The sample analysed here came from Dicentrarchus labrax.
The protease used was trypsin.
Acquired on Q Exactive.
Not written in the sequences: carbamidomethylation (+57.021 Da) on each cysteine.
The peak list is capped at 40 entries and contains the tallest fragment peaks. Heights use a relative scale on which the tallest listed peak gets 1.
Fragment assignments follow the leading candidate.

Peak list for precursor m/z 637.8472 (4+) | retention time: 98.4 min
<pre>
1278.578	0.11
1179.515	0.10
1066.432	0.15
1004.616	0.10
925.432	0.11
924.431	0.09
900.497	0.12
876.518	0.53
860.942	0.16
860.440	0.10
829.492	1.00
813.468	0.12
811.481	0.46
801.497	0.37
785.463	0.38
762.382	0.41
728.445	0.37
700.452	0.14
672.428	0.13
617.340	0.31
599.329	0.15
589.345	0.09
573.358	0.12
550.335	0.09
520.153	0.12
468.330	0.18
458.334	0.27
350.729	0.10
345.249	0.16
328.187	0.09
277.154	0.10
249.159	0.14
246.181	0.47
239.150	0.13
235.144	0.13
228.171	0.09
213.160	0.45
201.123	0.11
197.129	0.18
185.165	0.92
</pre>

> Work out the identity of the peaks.
246.181 (y2+); 345.249 (y3+); 458.334 (y4+); 573.358 (y5+); 672.428 (y6+); 876.518 (y8+); 1004.616 (y9+); 762.382 (y14++); 860.440 (y16++); 213.160 (b2+); 468.330 (b4+); 728.445 (b6+); 829.492 (b7+); 228.171 (y2-H2O+); 811.481 (b7-H2O+); 185.165 (a2+); 700.452 (a6+); 801.497 (a7+); 197.129 (int PV); 328.187 (int VDL); 860.942 (y16++ iso1)

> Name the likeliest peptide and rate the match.
LVVRPYTPVSSDDDKGFVDLVVK (confidence 0.99)

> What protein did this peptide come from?
NADH-cytochrome b5 reductase (LOC127359285, A0A8C4I1R2), residues 102 to 124.

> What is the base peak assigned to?
At m/z 829.492: b7+, corresponding to the first 7 residues (LVVRPYT), charge 1+.

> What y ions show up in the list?
y2, y3, y4, y5, y6, y8, y9, y14 and y16.

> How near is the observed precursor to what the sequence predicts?
Calculation gives m/z 637.8469, hence an error of +0.5 ppm.